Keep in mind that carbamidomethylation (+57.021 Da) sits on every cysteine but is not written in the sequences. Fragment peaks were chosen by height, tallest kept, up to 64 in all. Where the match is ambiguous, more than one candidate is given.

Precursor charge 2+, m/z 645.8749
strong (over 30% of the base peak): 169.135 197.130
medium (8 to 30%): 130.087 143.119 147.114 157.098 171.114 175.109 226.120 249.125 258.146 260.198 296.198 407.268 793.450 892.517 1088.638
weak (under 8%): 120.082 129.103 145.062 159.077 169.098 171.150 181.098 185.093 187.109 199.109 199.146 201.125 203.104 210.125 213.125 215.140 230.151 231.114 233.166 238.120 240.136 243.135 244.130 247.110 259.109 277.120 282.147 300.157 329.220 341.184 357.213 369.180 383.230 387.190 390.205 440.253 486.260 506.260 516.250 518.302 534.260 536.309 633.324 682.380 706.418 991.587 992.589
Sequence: TTPVVSGIEFLK, probability 0.99
Modifications: none | Calculated monoisotopic mass: 1289.7231 Da | Mass error: +9.4 ppm | Explained intensity: 43% | Protein match: EF-hand domain-containing protein (MGAL_10B052765, A0A8B6EQ50) | Protein positions: 175-186 | Organism: Mytilus galloprovincialis | Measured neutral mass: 1289.735 Da | Residues whose order the peaks leave open: G7-I8
Peak annotations: 130.087 = y1-NH3; 1088.638 = y10; 175.109 = a2; 892.517 = y8; 793.450 = y7; 226.120 = internal VSG-H2O; 258.146 = internal SGI; 147.114 = y1; 260.198 = y2; 407.268 = y3; 296.198 = internal PVV; 387.190 = internal SGIE; 203.104 = b2; 120.082 = imm. F; 536.309 = y4; 706.418 = y6; 244.130 = internal VSG; 185.093 = b2-H2O; 300.157 = b3; 440.253 = internal PVVSG; 992.589 = y9 M+1; 129.103 = y1-H2O; 991.587 = y9; 240.136 = internal SGI-H2O; 518.302 = y4-H2O; 357.213 = internal VSGI; 282.147 = b3-H2O; 390.205 = internal IEF; 383.230 = internal PVVS

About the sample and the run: Derived from Mytilus galloprovincialis. Experimental condition: material: digestive gland. For digestion, trypsin was used. Mass spectrometer used: LTQ Orbitrap Velos.